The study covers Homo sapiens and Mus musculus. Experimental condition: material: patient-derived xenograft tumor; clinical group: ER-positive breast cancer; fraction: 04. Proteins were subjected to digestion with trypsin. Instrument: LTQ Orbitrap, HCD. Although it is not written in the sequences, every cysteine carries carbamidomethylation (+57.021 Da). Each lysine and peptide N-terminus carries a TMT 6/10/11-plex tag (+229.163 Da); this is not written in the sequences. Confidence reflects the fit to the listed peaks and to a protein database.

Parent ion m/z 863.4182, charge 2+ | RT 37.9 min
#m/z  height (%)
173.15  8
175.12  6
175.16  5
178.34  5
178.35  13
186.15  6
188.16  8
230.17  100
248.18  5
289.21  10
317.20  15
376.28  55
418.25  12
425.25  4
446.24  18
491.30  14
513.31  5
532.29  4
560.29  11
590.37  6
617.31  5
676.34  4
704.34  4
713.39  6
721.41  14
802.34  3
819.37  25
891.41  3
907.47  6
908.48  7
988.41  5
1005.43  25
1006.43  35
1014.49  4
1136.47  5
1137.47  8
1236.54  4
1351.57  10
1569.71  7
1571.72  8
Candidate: SENGSDADMVDK
Match probability: 99%
Chemical formula: C64[13C]8H118N16[15N]2O28S | Error: -4.3 ppm | Explained intensity: 70% | Backbone bonds with an ion: 10 of 11 | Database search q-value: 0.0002 | Protein: Zinc finger matrin-type protein 4 (ZMAT4, Q9H898) | Location: 62-73 | Organism: Homo sapiens | Precursor neutral mass: 1724.822 Da
Ion assignments: whole tag = 230.17, a_1 = 289.21, b_1 = 317.20, y_1 = 376.28, a_2 = 418.25, b_2 = 446.24, y_2 = 491.30, a_3 = 532.29, b_3 = 560.29, y_3 = 590.37, b_4 = 617.31, a_5 = 676.34, b_5 = 704.34, y_4 = 721.41, b_6-NH3 = 802.34, b_6 = 819.37, y_6 = 907.47, y_6 M+1 = 908.48, b_8-NH3 = 988.41, b_8 = 1005.43, b_9 = 1136.47